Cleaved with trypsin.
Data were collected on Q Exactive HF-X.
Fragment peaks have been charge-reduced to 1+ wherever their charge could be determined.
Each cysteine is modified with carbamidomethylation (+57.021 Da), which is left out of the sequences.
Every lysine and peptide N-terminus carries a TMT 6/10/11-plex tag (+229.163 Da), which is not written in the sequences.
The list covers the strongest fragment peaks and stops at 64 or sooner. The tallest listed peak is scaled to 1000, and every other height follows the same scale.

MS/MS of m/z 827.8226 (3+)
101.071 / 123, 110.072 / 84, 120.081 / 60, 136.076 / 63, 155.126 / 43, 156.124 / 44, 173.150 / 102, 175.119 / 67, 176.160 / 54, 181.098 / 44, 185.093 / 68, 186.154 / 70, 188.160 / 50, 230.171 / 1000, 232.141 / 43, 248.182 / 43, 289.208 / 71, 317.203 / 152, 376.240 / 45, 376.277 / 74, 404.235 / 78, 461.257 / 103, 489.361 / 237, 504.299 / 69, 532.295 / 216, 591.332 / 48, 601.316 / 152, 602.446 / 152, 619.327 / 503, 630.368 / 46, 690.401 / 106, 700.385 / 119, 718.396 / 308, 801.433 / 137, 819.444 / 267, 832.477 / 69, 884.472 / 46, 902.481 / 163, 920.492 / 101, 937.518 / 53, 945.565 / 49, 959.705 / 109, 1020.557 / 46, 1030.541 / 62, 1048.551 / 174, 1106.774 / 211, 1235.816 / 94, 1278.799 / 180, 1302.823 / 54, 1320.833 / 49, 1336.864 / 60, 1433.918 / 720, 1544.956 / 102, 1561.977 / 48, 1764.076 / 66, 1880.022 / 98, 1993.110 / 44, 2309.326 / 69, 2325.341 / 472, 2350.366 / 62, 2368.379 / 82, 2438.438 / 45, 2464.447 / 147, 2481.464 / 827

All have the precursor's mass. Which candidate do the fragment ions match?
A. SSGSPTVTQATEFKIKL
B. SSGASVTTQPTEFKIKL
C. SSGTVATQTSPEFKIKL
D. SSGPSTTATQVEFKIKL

Final answer: B, SSGASVTTQPTEFKIKL. Matched b and y ions by option: 12 for A, 21 for B, 11 for C and 11 for D.

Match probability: 99%
Peak assignments: 101.071 immonium Q, 120.081 immonium F, 230.171 tag ion, 289.208 a1, 317.203 b1, 376.240 a2, 404.235 b2, 461.257 b3, 489.361 y2, 504.299 a4, 532.295 b4, 591.332 a5, 601.316 b5-H2O, 602.446 y3, 619.327 b5, 690.401 a6, 700.385 b6-H2O, 718.396 b6, 801.433 b7-H2O, 819.444 b7, 832.477 internal-PTEFK, 902.481 b8-H2O, 920.492 b8, 945.565 internal-PTEFKI, 959.705 y4, 1020.557 a9, 1030.541 b9-H2O, 1048.551 b9, 1106.774 y5, 1235.816 y6, 1336.864 y7, 1433.918 y8, 1544.956 y9-NH3, 1561.977 y9, 1764.076 y11, 1880.022 b14, 1993.110 b15, 2350.366 b16, 2481.464 precursor